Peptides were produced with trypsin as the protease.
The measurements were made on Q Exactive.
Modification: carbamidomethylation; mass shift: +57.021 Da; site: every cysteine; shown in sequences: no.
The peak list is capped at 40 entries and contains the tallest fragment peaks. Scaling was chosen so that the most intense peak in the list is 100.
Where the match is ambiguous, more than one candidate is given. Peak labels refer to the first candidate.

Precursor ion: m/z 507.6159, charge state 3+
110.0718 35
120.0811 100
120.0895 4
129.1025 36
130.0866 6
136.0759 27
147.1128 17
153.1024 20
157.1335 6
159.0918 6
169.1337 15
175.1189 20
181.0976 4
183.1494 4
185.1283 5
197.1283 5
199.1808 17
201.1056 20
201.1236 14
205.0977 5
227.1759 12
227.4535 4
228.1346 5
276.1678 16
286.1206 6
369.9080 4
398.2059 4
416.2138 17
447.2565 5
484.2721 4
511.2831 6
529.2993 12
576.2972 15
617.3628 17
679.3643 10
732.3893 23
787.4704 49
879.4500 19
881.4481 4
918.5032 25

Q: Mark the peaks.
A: y1 +K (147.11), y4 +NSV (447.26), y5 +E (576.30), y7 +GV (732.39), y8 +F (879.45), b2 +IS (201.12), b4 +TN (416.21), b5 +L (529.30), y1-H2O (129.10), y1-NH3 (130.09), b4-H2O (398.21), b5-H2O (511.28), F immonium (120.08)

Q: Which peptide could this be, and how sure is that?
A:
1) ISTNLLFGVENSVK (99%)